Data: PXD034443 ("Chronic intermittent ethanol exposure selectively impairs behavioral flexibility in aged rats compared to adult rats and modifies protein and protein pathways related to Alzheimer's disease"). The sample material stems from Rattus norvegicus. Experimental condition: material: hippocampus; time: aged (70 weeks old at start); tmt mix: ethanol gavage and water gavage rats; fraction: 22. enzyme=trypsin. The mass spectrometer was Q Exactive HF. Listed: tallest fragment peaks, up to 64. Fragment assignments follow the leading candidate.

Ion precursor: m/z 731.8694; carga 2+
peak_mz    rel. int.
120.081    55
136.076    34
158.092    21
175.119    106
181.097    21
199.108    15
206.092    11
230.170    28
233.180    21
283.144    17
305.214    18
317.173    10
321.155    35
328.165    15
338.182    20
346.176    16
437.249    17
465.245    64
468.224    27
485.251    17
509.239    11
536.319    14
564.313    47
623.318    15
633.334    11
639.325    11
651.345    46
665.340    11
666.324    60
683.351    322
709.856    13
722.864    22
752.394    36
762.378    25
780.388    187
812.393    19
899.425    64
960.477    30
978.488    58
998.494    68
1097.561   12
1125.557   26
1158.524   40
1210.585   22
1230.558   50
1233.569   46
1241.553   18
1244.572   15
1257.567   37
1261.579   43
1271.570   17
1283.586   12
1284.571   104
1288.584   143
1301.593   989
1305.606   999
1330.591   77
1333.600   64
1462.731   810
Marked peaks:
175.119 y1 +R
338.182 y2 +Y
485.251 y3 +F
683.351 y5 +PT
812.393 y6 +E
899.425 y7 +S
998.494 y8 +V
465.245 b1 +(+304.21)-C(+57.02)
564.313 b2 +V
651.345 b3 +S
780.388 b4 +E
978.488 b6 +PT
1125.557 b7 +F
158.092 y1-NH3
321.155 y2-NH3
468.224 y3-NH3
665.340 y5-H2O
666.324 y5-NH3
633.334 b3-H2O
762.378 b4-H2O
960.477 b6-H2O
437.249 a1
536.319 a2
752.394 a4
1097.561 a7
722.864 p-H2O^2
1462.731 p
328.165 internal-PTF-H2O
346.176 internal-PTF
509.239 internal-PTFY
120.081 imm F
136.076 imm Y
305.214 tag ion
Best match: (+304.21)-C(+57.02)VSEPTFYR, probability 99%
Mods: a TMTpro tag on the N-terminus and carbamidomethylation on C1 | Chemical formula: C59[13C]7H100N14[15N]2O19S | Precursor mass error: -0.3 ppm | Intensity explained: 45% | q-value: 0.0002 | From protein: SBF1/SBF2 domain-containing protein (6430548M08Rikl, A6IZL7) | Location: 149-157 | Taxon: Rattus norvegicus | Observed mass: 1461.724 Da